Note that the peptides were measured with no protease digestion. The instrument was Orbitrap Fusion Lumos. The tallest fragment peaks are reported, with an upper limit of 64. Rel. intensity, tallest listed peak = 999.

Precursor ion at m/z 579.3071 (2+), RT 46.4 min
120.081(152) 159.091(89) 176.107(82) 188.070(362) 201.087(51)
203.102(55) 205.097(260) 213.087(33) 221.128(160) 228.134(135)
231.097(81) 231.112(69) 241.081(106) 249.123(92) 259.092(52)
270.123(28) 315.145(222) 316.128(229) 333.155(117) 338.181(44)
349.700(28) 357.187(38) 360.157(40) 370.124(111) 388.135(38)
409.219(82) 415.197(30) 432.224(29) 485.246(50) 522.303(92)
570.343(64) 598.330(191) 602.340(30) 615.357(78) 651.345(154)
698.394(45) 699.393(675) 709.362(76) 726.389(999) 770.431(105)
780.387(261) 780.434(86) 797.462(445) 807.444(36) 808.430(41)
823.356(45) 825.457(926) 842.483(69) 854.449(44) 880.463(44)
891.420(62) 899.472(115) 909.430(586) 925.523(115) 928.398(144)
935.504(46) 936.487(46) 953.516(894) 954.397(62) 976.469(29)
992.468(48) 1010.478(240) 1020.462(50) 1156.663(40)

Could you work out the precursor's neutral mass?
1156.600 Da, found by subtracting 1.00728 from the m/z and multiplying the difference by 2.

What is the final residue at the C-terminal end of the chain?
It is tryptophan (W).

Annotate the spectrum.
y1+ 205.097; y2+ 333.155; y3+ 432.224; b2+ 201.087; b3+ 357.187; b4+ 485.246; b5+ 598.330; b6+ 726.389; b7+ 825.457; b8+ 953.516; y2-H2O+ 315.145; y2-NH3+ 316.128; y3-NH3+ 415.197; b6-NH3+ 709.362; b7-H2O+ 807.444; b7-NH3+ 808.430; b8-H2O+ 935.504; b8-NH3+ 936.487; a6+ 698.394; a7+ 797.462; a8+ 925.523; int. QV 228.134; imm. W 159.091

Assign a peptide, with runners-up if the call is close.
- AERQLQVQW [99%]

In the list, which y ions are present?
y1, y2 and y3.